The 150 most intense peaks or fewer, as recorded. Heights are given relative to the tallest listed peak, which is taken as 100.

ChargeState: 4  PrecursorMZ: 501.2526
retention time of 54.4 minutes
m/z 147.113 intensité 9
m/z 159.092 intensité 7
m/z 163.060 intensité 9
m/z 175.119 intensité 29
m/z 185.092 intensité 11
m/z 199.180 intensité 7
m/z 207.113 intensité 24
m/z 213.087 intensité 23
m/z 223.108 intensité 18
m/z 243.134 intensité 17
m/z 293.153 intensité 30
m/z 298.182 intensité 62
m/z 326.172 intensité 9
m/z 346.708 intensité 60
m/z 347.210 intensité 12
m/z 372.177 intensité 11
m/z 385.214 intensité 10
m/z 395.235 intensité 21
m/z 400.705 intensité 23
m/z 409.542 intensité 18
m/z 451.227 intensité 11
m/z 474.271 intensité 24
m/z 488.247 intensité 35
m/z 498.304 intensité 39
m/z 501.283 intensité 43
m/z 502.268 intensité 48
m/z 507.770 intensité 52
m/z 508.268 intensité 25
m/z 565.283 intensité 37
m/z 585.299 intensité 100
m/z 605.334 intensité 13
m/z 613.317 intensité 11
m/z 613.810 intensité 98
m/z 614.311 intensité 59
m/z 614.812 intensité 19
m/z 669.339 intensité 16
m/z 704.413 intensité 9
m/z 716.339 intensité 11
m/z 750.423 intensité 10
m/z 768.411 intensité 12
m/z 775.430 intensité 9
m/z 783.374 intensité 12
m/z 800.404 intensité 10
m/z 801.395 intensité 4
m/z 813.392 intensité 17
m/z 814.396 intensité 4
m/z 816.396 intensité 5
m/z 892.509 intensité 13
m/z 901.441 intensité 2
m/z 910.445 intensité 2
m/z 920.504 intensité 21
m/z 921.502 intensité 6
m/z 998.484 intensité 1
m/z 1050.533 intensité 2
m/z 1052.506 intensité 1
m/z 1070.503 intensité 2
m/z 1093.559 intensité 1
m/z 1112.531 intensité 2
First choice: AALEEVYPDLTPEENRR
Confidence: 99%
PTMs: none
Chemical formula: C86H136N24O31
Theoretical neutral mass: 2000.9803 Da
Error: +0.5 ppm
Explained intensity: 36%
Species: Mus musculus
Residues the ladder does not order: A1-V6, P12-R16
Identified fragments:
175.119 y(1)
800.404 y(6)
400.705 y(6)++
901.441 y(7)
451.227 y(7)++
507.770 y(8)++
565.283 y(9)++
613.810 y(10)++
409.542 y(10)+++
613.317 b(6)
783.374 y(6)-NH3
1112.531 y(9)-NH3
326.172 int PDL
372.177 int LEE
508.268 y(8)++ M+1
614.311 y(10)++ M+1
614.812 y(10)++ M+2

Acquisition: The sample material stems from Mus musculus. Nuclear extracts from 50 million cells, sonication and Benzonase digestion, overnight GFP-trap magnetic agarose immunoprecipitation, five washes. Sample details: material: nuclear extract; extract: GFP-trap immunoprecipitate. The enzyme used for digestion was trypsin. The instrument in this experiment was Q Exactive HF-X; ions were fragmented by HCD.